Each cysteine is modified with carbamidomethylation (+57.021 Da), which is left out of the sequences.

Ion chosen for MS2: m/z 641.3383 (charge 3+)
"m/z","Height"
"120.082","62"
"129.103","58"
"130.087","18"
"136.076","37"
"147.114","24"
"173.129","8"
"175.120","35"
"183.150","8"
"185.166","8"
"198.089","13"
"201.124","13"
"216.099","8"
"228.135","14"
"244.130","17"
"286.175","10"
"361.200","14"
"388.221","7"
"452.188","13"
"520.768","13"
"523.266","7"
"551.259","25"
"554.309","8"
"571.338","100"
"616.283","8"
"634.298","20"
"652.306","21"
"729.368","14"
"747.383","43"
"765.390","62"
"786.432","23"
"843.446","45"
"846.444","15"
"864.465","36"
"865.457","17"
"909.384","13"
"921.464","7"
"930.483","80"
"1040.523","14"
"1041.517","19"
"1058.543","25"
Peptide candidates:
  EGQHVTLVQSGSQPIWR	high, 99%
Mods: none | Precursor mass error: +6.5 ppm | Backbone bonds with an ion: 11 of 16 | From protein: Plastidial pyruvate kinase 3, chloroplastic (PKP3, Q93Z53) | Residues: 539-555 | Taxon: Arabidopsis thaliana | Precursor neutral mass: 1920.993 Da
Explained peaks: int. VT-CO at 173.13; y(1) at 175.12; int. QS-H2O at 198.09; int. VT at 201.12; int. QS at 216.10; int. VQ at 228.14; y(4)²⁺ at 286.18; y(2) at 361.20; b(4) at 452.19; y(9)-H2O²⁺ at 520.77; a(5) at 523.27; b(5) at 551.26; y(4)-NH3 at 554.31; y(4) at 571.34; b(6)-H2O at 634.30; b(6) at 652.31; b(7)-H2O at 747.38; b(7) at 765.39; y(6) at 786.43; y(7) at 843.45; b(8)-H2O at 846.44; b(8) at 864.47; y(8) at 930.48; y(9)-H2O at 1040.52; y(9)-NH3 at 1041.52; y(9) at 1058.54

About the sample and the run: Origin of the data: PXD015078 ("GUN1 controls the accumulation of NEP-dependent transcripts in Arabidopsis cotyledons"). Sample species: Arabidopsis thaliana. Sample conditions: strain: Col-0; genotype: wild type; material: seedlings (cotyledons); treatment: lincomycin; time: 6 days after sowing; extract: soluble protein fraction. The protease here was trypsin. Spectra from Q Exactive.